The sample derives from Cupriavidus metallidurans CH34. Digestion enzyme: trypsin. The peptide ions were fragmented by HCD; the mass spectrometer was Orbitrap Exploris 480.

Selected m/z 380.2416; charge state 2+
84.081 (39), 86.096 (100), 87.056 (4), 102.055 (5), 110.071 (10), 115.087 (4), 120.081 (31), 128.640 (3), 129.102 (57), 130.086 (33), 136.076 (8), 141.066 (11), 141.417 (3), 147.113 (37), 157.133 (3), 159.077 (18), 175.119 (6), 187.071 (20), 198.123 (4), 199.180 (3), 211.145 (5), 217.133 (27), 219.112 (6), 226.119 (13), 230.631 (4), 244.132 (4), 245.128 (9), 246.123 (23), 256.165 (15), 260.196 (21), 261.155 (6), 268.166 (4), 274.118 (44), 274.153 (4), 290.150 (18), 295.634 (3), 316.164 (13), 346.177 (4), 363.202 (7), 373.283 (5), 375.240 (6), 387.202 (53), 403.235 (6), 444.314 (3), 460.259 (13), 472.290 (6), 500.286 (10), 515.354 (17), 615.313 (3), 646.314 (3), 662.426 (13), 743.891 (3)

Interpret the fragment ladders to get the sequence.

Precursor m/z 380.2416 at 2+ works out to 758.469 Da neutral mass.

With water plus a proton (19.018) as the starting point, the y ladder from the C-terminus reads:
y1 147.113: +128.095 = K
y2 260.196: +113.083 = L/I
y3 373.283: +113.087 = L/I
y4 444.314: +71.031 = A
y5 515.354: +71.040 = A
y6 662.426: +147.072 = F
Delta mass, final y ion to intact peptide (MH+): 97.05 = P

b ladder (N-terminus first), start = proton (1.007):
b2 245.128: +244.121 = a gap that may be F + P, or L/I + M (this step gives no order)
b3 316.164: +71.036 = A
b4 387.202: +71.038 = A
b5 500.286: +113.084 = L/I
Spacing between the final b ion and MH+ minus water: 241.18 = a gap that may be K + L/I (this step gives no order)

The matching peptide is PFAAILK; 758.469 Da is its calculated mass. Telling L from I takes more than these masses.

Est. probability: 0.99
Peak identities: 84.081 (immonium K-17), 86.096 (immonium L/I), 120.081 (immonium F), 129.102 (y1-18), 130.086 (y1-17), 147.113 (y1), 217.133 (a2), 219.112 (internal-FA), 245.128 (b2), 256.165 (internal-AAI), 260.196 (y2), 290.150 (internal-FAA), 316.164 (b3), 373.283 (y3), 387.202 (b4), 403.235 (internal-FAAI), 444.314 (y4), 472.290 (a5), 500.286 (b5), 515.354 (y5), 662.426 (y6)